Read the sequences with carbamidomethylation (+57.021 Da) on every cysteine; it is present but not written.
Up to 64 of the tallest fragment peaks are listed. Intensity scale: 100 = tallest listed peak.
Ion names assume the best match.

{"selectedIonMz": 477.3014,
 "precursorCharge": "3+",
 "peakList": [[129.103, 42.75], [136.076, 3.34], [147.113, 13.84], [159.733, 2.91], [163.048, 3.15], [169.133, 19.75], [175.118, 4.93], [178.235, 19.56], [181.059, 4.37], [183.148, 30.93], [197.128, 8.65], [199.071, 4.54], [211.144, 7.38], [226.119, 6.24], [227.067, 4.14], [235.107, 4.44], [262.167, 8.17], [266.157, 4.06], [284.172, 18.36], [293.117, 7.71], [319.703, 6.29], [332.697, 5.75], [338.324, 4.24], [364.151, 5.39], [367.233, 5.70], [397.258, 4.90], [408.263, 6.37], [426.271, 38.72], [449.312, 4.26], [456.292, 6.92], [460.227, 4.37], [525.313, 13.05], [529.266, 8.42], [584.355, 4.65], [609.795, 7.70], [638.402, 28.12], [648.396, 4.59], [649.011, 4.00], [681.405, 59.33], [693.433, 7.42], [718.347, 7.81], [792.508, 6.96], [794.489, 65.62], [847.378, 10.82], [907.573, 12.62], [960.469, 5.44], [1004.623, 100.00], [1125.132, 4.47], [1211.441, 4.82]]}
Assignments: {"y1-18": 129.103, "y1": 147.113, "internal PV-28": 169.133, "internal PL-28": 183.148, "internal PV": 197.128, "internal PL": 211.144, "b5^2+": 262.167, "y2": 284.172, "y5^2+": 319.703, "internal VPLG": 367.233, "y3": 397.258, "b4-18": 408.263, "b4": 426.271, "y4": 525.313, "y5": 638.402, "b7": 693.433, "b8": 792.508, "y7": 794.489, "y8": 907.573, "y9": 1004.623}
Candidate peptides:
1. KTPVPLGVIQLHK, probability 0.99
Monoisotopic mass: 1428.8817 Da
Intensity explained: 67%
Protein's organism: Trichoplusia ni
Stretches of unproven order: K1-V4

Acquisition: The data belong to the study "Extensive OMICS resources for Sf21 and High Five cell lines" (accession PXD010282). Species in the dataset: Spodoptera frugiperda and Trichoplusia ni. The enzyme used for digestion was trypsin. Fragment m/z values are singly charged equivalents where a charge could be assigned, and as recorded otherwise.